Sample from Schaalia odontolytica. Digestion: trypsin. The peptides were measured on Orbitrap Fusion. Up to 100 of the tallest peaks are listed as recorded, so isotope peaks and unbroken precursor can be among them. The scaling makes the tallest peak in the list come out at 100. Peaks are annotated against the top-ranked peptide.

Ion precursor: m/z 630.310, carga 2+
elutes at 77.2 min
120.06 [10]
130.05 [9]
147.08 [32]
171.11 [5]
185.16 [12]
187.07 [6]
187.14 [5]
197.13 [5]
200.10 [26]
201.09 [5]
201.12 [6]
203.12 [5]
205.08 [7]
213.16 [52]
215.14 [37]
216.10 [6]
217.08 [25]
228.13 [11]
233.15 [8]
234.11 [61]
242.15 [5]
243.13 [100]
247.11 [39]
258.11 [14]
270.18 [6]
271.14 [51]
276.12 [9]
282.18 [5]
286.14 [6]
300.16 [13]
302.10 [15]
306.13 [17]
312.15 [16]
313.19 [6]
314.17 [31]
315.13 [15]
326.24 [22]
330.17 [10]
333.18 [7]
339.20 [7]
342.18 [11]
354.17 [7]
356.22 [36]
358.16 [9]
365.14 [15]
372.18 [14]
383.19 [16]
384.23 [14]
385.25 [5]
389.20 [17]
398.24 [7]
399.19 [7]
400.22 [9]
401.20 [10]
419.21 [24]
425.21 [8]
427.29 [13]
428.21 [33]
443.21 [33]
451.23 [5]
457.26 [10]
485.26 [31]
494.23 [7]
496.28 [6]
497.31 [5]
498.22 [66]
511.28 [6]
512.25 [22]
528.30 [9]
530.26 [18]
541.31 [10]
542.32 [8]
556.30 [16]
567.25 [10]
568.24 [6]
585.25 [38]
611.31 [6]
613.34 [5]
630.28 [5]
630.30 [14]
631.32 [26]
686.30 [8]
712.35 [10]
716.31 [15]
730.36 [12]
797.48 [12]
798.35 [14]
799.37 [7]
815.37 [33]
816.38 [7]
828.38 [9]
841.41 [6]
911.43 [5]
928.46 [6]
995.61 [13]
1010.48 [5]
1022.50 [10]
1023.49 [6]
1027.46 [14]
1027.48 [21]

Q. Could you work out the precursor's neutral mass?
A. 1258.605 Da, i.e. (m/z − 1.00728) × 2.

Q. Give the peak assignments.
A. 120.06 -> y1 +T, 233.15 -> y2 +L, 419.21 -> y4 +AD, 730.36 -> y7 +PVD, 200.10 -> b2 +AQ, 271.14 -> b3 +A, 342.18 -> b4 +A, 530.26 -> b6 +TS, 841.41 -> b9 +PVD, 1027.46 -> b11 +AD, 215.14 -> y2-H2O, 330.17 -> y3-H2O, 401.20 -> y4-H2O, 712.35 -> y7-H2O, 512.25 -> b6-H2O

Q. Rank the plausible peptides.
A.
1. AQAATSPVDADLT	confident, 99%

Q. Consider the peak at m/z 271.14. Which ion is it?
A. Assignment for m/z 271.14: b3, i.e. the first 3 residues (AQA), charge 1+.